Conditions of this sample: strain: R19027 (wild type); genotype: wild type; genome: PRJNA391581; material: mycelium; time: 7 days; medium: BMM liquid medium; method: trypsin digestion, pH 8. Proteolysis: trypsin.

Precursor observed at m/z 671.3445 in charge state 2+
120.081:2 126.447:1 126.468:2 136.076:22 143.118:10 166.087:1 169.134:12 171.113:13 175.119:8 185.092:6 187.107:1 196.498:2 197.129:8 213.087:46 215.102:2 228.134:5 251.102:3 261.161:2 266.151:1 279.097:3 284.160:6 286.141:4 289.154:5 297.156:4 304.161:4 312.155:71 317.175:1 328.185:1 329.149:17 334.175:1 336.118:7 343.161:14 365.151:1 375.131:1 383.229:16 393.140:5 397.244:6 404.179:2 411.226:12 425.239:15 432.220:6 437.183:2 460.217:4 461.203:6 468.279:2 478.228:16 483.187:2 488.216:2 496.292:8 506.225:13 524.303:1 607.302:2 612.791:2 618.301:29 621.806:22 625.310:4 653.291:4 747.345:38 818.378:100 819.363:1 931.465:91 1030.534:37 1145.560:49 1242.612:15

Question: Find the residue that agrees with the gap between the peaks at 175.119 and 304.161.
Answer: That is a gap of 129.042, so it matches glutamate (E) (residue mass 129.043).

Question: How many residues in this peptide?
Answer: Length: 11 residues.

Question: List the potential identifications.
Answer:
1) VPDVLAEWQER (prob. 0.99)

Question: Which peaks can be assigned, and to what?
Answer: 175.12 is y1 +R, 304.16 is y2 +E, 432.22 is y3 +Q, 618.30 is y4 +W, 747.35 is y5 +E, 818.38 is y6 +A, 931.47 is y7 +L, 1030.53 is y8 +V, 1145.56 is y9 +D, 1242.61 is y10 +P, 621.81 is y10++, 197.13 is b2 +VP, 312.16 is b3 +D, 411.23 is b4 +V, 524.30 is b5 +L, 169.13 is a2, 284.16 is a3, 383.23 is a4, 185.09 is PD-CO internal, 187.11 is DV-CO internal, 213.09 is PD internal, 215.10 is DV internal, 328.19 is DVL internal, 425.24 is PDVL internal

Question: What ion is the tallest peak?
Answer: For m/z 818.378, the assignment is y6: the last 6 residues (AEWQER), charge 1+.